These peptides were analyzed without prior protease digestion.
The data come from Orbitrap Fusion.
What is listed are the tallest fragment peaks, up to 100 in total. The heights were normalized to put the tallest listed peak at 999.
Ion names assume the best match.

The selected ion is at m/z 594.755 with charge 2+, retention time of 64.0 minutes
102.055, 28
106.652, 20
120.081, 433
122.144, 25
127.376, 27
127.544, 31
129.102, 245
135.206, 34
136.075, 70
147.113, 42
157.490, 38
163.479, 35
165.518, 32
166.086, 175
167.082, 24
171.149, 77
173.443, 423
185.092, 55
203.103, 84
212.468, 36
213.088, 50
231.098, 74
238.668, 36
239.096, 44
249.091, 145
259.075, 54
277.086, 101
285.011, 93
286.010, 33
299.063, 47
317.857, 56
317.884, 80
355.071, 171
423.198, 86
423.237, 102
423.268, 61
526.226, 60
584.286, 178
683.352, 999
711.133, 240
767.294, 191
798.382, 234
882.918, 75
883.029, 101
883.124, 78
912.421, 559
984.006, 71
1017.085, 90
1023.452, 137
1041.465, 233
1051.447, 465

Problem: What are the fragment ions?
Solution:
- y1+ +F, 166.086
- y4+ +RDF, 584.286
- y5+ +V, 683.352
- y6+ +D, 798.382
- y7+ +N, 912.421
- y8+ +E, 1041.465
- b2+ +M[Oxidation]E, 277.086
- y8-H2O+, 1023.452
- b2-CH4SO+, 213.088
- b2-H2O+, 259.075
- a2+, 249.091
- E immonium, 102.055
- F immonium, 120.081

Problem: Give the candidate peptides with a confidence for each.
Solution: M[Oxidation]ENDVRDFF
Confidence: firm
Close rivals: none

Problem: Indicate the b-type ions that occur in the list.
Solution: b2.

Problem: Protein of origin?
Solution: RNA-binding protein 12 (RBM12, Q9NTZ6), residues 316 to 324.

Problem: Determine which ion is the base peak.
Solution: The signal at m/z 683.352 is annotated y5+: the last 5 residues (VRDFF), charge 1+.

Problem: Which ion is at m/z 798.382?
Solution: m/z 798.382 is assigned as y6+, that is, the last 6 residues (DVRDFF), charge 1+.